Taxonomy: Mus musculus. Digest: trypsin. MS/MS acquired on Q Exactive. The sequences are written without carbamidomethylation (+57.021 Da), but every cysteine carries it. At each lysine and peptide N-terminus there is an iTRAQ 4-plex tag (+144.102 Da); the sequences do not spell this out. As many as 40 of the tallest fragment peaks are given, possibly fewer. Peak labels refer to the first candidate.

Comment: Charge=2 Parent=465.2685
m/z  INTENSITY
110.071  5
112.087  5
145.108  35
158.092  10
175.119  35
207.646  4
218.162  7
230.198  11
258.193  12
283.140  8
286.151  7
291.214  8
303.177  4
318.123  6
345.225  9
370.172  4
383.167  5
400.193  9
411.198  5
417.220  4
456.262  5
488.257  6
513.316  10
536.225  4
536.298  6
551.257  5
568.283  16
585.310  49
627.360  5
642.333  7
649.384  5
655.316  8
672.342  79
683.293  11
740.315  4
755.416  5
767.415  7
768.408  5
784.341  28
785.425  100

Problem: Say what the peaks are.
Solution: {"175.12": "y1 +R", "303.18": "y2 +Q", "417.22": "y3 +N", "488.26": "y4 +A", "585.31": "y5 +P", "672.34": "y6 +S", "258.19": "b1 +L", "345.23": "b2 +S", "513.32": "b4 +PA", "627.36": "b5 +N", "755.42": "b6 +Q", "158.09": "y1-NH3", "286.15": "y2-NH3", "400.19": "y3-NH3", "568.28": "y5-NH3", "655.32": "y6-NH3", "230.20": "a1", "456.26": "precursor-H2O++", "283.14": "PAN internal", "370.17": "SPAN internal", "411.20": "PANQ internal", "112.09": "imm. R-NH3", "145.11": "tag ion"}

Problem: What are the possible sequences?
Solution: {"LSPANQR": "confident, 99%"}

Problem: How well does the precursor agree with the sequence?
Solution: Taking 465.2679 as the calculated m/z, the error equals +1.3 ppm.

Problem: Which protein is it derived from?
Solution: Transcription intermediary factor 1-beta (Trim28, Q62318), residues 696 to 702.

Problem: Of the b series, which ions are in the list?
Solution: b1, b2, b4, b5 and b6.

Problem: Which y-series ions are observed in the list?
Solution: y1, y2, y3, y4, y5 and y6.